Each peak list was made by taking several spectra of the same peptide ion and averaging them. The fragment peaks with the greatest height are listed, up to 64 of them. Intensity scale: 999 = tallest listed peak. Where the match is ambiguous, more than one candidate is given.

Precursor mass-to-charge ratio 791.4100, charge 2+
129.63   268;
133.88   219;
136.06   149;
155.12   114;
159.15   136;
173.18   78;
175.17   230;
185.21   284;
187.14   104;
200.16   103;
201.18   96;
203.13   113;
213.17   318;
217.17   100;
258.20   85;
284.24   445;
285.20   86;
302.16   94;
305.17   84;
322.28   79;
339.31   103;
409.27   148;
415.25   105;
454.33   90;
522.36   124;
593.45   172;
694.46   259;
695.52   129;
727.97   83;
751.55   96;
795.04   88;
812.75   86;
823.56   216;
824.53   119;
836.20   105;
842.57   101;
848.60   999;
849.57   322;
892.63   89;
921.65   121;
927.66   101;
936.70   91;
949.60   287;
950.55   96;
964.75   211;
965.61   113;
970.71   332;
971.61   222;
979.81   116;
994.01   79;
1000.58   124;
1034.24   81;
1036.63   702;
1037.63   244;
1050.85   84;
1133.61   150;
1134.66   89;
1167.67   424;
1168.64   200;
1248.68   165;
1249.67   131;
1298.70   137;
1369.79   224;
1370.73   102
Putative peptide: LVAMMSTPSATVFAR, probability 0.98
PTMs: none
Molecular formula: C69H116N18O20S2
Calculated mass: 1580.8055 Da
Intensity explained: 48%
Matched peaks:
y1: 175.17
a2: 185.21
b2: 213.17
b3: 284.24
b4: 415.25
y5: 593.45
y7: 751.55
y8: 848.60
y8 isotope: 849.57
y9: 949.60
y9 isotope: 950.55
y10: 1036.63
y10 isotope: 1037.63
y11: 1167.67
y11 isotope: 1168.64
y12: 1298.70
y13: 1369.79
y13 isotope: 1370.73

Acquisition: The origin of the sample is Zea mays. Dissociation method: HCD. Fragment tolerance: 0.5 m/z.